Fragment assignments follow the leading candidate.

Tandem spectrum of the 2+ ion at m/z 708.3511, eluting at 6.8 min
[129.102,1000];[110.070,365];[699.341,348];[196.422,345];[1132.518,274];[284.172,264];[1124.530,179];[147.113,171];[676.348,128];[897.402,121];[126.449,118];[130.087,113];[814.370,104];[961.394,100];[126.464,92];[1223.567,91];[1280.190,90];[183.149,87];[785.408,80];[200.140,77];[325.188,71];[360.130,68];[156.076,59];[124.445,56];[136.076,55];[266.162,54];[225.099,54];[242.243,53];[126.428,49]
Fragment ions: 147.113: y1 +K | 284.172: y2 +H | 699.341: y7 | 814.370: y8 +D | 129.102: y1-H2O | 130.087: y1-NH3 | 266.162: y2-H2O | 897.402: y9-CH4SO | 1124.530: y11-CH4SO | 325.188: b3-NH3 | 676.348: p-CH4SO²⁺ | 110.070: Imm-H
Assignment: KVNLM(ox)DASGAEHK, 90%
Formula: C58H98N18O21S
Bonds covered: 4 of 12
Protein: CDC48 protein (SMACR_00109, A0A8S8ZNS3)
Protein's organism: Sordaria macrospora
Residues the ladder does not order: K1-M5, A7-E11

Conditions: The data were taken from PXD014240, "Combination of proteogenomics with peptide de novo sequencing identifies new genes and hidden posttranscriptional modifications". The analysed material came from Sordaria macrospora. Proteogenomics study refining the genome annotation of the model fungus Sordaria macrospora by combining database searches, six-frame translation and de novo peptide sequencing. Wild-type mycelium was grown in different media (BMM, CM, SWG) and for different times (2 to 7 days) to cover developmental and physiological states, including detection of A-to-I RNA editing events. Sample conditions: strain: R19027 (wild type); genotype: wild type; genome: PRJNA391581; material: mycelium; time: 7 days; medium: BMM liquid medium; method: trypsin digestion, pH 8. Proteins were subjected to digestion with trypsin.